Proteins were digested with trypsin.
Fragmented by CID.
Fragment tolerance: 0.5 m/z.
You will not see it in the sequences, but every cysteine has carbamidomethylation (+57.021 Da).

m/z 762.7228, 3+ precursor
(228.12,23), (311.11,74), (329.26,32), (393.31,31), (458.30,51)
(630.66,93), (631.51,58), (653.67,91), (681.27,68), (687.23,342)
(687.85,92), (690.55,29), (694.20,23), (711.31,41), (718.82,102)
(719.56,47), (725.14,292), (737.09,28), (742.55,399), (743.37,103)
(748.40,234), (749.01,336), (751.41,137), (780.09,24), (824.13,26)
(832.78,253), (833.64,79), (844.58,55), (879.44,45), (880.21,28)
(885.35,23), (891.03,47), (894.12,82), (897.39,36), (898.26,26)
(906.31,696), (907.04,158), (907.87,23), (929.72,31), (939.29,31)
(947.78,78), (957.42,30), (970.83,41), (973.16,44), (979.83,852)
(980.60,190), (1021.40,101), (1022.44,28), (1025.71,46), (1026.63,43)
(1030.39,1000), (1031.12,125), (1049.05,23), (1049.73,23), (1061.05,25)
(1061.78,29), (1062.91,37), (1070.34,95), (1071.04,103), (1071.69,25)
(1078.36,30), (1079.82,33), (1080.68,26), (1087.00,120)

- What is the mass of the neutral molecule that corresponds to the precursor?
  Taking the proton mass 1.00728 off the m/z and then multiplying by 3 gives 2285.147 Da.

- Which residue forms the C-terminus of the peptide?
  Lysine, written K.

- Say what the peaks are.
  228.12: b2
329.26: b3
393.31: y3
458.30: b4-H2O
653.67: y15^3
687.23: y16^3
725.14: y17^3
832.78: y13^2
906.31: y14^2
979.83: y15^2
1030.39: y16^2
1070.34: b17^2
1087.00: y17^2

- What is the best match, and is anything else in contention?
  - (+43.01)-ALTFFNEHELTYLRDFVK (0.85)